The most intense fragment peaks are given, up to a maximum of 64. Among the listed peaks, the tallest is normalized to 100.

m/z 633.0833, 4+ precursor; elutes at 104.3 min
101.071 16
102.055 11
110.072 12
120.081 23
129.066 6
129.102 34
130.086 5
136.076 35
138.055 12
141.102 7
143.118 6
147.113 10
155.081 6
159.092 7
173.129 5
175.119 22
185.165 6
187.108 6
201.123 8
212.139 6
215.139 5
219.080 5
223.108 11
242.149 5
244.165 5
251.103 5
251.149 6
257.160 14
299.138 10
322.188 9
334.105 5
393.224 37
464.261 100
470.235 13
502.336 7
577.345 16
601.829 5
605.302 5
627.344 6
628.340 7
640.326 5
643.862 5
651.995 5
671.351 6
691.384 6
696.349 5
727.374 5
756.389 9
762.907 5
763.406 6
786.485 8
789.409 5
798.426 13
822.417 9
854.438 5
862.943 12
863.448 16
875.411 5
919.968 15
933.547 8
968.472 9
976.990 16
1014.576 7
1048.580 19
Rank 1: [Carbamidomethyl]-AKLQEEIQLREEAENNLAAFR (more likely than not); AK[Carbamidomethyl]LQEEIQLREEAENNLAAFR (less likely)
Positional isomers that this scan does not fully resolve.
Source protein: Desmin (Des, P31001)
Position in protein: 191-211
Species: Mus musculus
Measured neutral mass: 2528.304 Da
Peaks accounted for, taking the likeliest candidate: 175.119 y1; 322.188 y2; 393.224 y3; 464.261 y4; 577.345 y5; 691.384 y6; 129.066 b1; 257.160 b2; 627.344 b5; 756.389 b6; 762.907 b12(2+); 798.426 b13(2+); 862.943 b14(2+); 919.968 b15(2+); 976.990 b16(2+); 822.417 y14-17(2+); 120.081 b2-18(2+); 854.438 b14-17(2+); 968.472 b16-17(2+); 101.071 a1; 242.149 int. LQ; 102.055 immonium E; 763.406 b12(2+) 13C; 863.448 b14(2+) 13C

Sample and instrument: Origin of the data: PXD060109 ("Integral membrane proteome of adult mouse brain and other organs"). Biological source: Mus musculus. Proteins were subjected to digestion with trypsin.